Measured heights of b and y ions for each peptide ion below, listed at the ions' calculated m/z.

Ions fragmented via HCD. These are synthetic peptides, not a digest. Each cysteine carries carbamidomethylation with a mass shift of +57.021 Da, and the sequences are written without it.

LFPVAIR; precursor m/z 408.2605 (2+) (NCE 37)
175.119 36 y1
261.160 3 b2
278.184 17 y5++
288.203 6 y2
359.240 68 y3
458.309 66 y4
555.361 100 y5
702.430 3 y6

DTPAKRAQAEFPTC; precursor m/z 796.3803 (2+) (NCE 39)
179.048 100 y1
217.082 11 b2
280.096 97 y2
314.135 2 b3
377.149 95 y3
385.172 2 b4
434.735 1 b8++
524.217 11 y4
669.368 6 b6
740.405 3 b7
868.464 6 b8
939.501 6 b9
1068.543 51 b10
1079.494 4 y9
1207.589 3 y10
1215.612 14 b11
1278.626 3 y11
1375.679 8 y12

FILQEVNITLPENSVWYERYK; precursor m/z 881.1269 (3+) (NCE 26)
147.113 9 y1
261.160 70 b2
374.244 15 b3
502.302 11 b4
631.345 19 b5
735.854 54 y11++
758.383 12 y5
792.396 17 y12++
842.920 48 y13++
899.462 21 y14++
944.462 10 y6
956.484 83 y15++
1006.018 51 y16++
1070.539 85 y17++
1130.563 9 y8
1134.568 46 y18++
1191.110 100 y19++
1470.701 61 y11
1684.833 9 y13

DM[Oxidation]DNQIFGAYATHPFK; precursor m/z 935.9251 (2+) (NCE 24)
147.113 4 y1
263.070 16 b2
294.181 5 y2
378.097 7 b3
391.234 53 y3
492.139 14 b4
528.293 14 y4
620.198 44 b5
629.341 14 y5
690.359 2 y12++
700.378 23 y6
733.282 34 b6
747.380 13 y13++
804.894 11 y14++
862.872 1 b15++
863.441 25 y7
878.412 7 y15++
880.351 6 b7
934.478 13 y8
937.372 3 b8
991.500 72 y9
1008.409 7 b9
1138.568 100 y10
1171.472 5 b10
1242.510 3 b11
1251.652 40 y11
1343.557 2 b12
1379.711 8 y12
1480.616 9 b13
1493.754 4 y13
1608.781 6 y14

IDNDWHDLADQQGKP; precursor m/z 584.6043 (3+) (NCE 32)
116.071 64 y1
229.118 43 b2
244.166 13 y2
301.187 14 y3
429.246 6 y4
448.680 9 b7++
458.188 6 b4
554.773 20 y10++
647.812 28 y11++
672.331 19 y6
705.326 8 y12++
743.368 21 y7
762.347 43 y13++
781.326 12 b6
819.861 100 y14++
856.452 12 y8
896.353 26 b7
971.479 35 y9
1009.437 5 b8
1080.474 6 b9
1108.538 20 y10
1195.501 11 b10

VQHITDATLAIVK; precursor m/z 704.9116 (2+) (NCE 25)
147.113 5 y1
228.134 11 b2
246.181 8 y2
359.265 3 y3
365.193 30 b3
430.302 3 y4
478.277 17 b4
490.264 2 b9++
525.783 5 b10++
543.386 1 y5
579.325 3 b5
582.325 3 b11++
591.348 100 y11++
631.859 1 b12++
644.434 2 y6
655.377 5 y12++
694.352 3 b6
715.471 5 y7
765.389 2 b7
830.498 7 y8
866.437 1 b8
931.546 37 y9
979.521 2 b9
1044.630 20 y10
1050.558 7 b10
1163.642 5 b11
1181.689 17 y11
1262.710 2 b12